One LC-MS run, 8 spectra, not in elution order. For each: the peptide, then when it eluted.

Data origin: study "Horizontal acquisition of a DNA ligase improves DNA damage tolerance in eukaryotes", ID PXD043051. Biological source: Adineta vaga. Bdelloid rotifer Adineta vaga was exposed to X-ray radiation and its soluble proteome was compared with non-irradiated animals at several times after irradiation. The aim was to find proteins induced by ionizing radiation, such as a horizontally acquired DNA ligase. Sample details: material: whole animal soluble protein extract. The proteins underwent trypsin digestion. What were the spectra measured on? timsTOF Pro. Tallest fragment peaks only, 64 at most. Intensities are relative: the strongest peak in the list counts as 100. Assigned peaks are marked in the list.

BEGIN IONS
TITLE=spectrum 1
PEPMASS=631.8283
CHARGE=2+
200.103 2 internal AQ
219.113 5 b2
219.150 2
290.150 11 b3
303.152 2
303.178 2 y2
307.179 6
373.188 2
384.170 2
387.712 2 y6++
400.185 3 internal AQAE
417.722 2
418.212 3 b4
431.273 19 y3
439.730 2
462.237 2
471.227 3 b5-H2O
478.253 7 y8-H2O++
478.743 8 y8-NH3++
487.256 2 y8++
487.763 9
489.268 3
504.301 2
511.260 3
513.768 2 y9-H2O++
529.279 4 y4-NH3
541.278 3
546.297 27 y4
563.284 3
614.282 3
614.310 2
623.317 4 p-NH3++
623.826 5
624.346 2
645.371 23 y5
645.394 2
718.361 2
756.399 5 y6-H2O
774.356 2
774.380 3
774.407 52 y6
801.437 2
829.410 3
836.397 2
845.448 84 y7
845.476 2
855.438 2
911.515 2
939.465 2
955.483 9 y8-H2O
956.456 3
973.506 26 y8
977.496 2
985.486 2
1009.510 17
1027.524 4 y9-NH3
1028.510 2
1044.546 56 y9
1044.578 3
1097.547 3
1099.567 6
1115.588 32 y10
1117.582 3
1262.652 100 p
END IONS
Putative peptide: FAAQAEVDKQR, secure
RT: 12.9 min

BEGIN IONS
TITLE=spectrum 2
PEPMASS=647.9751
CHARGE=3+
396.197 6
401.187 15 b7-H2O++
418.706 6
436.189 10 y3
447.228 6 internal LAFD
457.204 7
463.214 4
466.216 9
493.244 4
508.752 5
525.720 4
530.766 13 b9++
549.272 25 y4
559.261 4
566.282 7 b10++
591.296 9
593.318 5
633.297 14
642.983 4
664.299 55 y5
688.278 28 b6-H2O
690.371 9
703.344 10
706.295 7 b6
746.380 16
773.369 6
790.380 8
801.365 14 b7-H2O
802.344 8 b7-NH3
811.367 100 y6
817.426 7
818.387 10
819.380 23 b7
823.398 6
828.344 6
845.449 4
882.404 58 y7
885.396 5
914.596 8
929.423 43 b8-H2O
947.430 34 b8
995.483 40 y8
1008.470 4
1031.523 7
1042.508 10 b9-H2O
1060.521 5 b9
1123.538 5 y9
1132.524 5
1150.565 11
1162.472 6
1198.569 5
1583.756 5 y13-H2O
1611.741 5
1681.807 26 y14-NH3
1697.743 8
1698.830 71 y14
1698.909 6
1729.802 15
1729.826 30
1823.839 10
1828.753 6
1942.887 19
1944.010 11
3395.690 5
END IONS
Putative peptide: ENPNHNLQLAFDIC(+57.02)EK, secure
RT: 55.2 min

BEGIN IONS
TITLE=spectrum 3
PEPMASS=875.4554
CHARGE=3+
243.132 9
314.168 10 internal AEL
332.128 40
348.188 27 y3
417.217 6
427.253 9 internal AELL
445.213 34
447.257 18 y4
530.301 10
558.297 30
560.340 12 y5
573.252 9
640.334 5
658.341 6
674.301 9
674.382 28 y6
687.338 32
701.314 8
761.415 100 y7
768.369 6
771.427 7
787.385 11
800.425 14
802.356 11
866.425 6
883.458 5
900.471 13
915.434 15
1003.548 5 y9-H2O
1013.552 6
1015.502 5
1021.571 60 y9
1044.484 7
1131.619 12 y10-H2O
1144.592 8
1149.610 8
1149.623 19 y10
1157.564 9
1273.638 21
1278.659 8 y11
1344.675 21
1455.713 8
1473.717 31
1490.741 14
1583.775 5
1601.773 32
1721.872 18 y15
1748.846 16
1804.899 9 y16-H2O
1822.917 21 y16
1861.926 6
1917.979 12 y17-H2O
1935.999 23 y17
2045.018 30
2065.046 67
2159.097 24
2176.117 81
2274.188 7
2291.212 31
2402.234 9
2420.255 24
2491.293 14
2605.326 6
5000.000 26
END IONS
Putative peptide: M(+15.99)AELLDLTKDEAEQFLSNLVSNK, probable
RT: 99.8 min

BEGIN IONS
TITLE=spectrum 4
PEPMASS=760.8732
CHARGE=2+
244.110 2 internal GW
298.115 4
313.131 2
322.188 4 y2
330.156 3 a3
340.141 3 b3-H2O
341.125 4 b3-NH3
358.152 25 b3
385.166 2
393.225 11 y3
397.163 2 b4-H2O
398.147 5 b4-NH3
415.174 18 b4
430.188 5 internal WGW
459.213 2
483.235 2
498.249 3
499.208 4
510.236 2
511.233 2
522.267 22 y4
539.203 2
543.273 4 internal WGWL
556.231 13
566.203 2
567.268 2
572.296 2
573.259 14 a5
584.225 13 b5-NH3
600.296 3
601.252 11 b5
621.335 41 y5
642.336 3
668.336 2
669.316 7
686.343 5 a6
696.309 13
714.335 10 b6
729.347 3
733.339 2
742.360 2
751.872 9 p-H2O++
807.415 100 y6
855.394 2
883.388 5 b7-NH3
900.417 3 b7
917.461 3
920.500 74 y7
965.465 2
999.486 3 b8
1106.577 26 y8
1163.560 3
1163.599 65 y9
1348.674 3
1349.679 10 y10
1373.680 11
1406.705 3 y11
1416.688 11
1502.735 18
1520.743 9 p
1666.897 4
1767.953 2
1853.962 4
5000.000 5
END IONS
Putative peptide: NGWGWLWVEAFR, secure
RT: 94.7 min

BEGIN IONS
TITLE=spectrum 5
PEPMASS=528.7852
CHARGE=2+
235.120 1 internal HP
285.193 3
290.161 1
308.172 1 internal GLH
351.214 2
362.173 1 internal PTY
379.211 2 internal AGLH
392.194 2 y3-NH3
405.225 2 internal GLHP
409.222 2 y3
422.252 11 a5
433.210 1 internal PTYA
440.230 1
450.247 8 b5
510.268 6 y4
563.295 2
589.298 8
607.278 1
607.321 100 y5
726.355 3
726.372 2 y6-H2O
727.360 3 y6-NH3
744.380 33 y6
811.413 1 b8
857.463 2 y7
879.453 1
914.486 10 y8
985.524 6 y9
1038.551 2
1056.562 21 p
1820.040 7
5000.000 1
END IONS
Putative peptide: AAGLHPTYAR, secure
RT: 9.6 min

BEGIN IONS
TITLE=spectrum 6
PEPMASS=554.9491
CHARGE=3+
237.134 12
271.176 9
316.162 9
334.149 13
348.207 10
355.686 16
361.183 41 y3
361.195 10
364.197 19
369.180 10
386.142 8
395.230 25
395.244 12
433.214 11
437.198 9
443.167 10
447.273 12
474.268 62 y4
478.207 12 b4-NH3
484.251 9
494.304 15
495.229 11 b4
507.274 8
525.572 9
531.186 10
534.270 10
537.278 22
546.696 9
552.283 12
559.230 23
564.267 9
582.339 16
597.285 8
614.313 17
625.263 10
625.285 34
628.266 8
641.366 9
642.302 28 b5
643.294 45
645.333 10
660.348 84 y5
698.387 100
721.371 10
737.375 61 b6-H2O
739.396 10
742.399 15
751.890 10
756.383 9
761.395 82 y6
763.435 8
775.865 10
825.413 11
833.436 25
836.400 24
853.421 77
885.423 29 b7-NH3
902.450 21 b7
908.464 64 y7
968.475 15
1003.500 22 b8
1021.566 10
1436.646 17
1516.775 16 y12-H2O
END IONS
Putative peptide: QQTHFIFTWLGER, secure
RT: 69.0 min

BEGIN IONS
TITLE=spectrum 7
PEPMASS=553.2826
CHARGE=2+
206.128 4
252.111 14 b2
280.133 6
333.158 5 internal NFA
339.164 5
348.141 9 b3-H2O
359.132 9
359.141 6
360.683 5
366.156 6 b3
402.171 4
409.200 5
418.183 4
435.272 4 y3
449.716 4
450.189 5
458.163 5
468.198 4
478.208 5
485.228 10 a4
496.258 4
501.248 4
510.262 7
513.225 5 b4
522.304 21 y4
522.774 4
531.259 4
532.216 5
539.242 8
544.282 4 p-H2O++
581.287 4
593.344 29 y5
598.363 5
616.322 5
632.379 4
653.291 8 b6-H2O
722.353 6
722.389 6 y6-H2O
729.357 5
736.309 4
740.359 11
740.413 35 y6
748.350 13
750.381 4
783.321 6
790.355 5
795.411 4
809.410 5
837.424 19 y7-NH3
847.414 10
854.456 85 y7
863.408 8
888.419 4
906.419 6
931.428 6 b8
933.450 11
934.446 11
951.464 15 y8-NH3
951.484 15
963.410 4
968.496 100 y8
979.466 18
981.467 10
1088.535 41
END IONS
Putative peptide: HNNFASFIR, secure
RT: 31.3 min

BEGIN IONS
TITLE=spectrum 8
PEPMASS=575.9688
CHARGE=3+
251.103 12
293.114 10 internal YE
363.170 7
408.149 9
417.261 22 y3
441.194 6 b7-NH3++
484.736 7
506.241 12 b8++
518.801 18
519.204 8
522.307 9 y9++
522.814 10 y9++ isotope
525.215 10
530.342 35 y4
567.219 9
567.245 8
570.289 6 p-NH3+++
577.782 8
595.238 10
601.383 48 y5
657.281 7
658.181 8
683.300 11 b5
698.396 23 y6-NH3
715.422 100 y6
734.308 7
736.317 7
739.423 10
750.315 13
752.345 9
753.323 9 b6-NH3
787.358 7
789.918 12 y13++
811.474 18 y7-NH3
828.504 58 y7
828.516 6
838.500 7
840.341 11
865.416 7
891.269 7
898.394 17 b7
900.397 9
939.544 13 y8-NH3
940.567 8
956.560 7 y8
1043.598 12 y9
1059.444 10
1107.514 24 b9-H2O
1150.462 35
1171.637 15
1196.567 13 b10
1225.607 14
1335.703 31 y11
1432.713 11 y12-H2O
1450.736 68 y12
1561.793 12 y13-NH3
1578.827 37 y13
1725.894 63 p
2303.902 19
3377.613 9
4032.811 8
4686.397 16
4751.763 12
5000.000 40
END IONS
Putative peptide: FKDYESQLNALNKR, secure
RT: 33.9 min